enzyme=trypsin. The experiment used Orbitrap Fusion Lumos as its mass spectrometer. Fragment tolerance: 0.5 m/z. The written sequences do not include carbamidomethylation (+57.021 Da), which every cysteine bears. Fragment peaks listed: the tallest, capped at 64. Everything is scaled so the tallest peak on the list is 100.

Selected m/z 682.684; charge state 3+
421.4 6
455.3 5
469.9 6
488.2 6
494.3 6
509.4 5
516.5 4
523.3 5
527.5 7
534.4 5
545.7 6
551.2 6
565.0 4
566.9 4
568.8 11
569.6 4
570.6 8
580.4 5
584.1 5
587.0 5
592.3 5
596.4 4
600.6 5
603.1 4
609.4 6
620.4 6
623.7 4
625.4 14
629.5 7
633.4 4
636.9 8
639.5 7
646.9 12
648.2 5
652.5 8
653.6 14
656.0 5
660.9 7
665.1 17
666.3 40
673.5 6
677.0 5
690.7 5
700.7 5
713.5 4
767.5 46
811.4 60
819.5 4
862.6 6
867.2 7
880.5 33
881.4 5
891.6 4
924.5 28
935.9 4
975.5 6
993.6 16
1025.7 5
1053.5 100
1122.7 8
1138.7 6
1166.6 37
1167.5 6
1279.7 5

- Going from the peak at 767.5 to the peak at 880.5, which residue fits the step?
  It works out to 113.0, which fits leucine or isoleucine (L/I) (residue mass 113.1).

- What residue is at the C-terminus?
  Lysine, K.

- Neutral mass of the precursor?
  2045.030 Da, which is the difference m/z − 1.00728 multiplied by 3.

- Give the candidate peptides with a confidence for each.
  [-17.0265]-QRLEDADIEILTGDFISK
Confidence: 99%

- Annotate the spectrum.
  y(4)+ (494.3), b(9)++ (527.5), y(5)-NH3+ (592.3), b(5)+ (625.4), y(6)+ (666.3), y(7)+ (767.5), b(7)+ (811.4), y(8)+ (880.5), y(8)+ 13C (881.4), b(8)+ (924.5), y(9)+ (993.6), b(9)+ (1053.5), y(10)+ (1122.7), b(10)+ (1166.6), b(10)+ 13C (1167.5), b(11)+ (1279.7)

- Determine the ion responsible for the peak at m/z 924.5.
  m/z 924.5 is identified as b(8)+, representing the first 8 residues (QRLEDADI), charge 1+.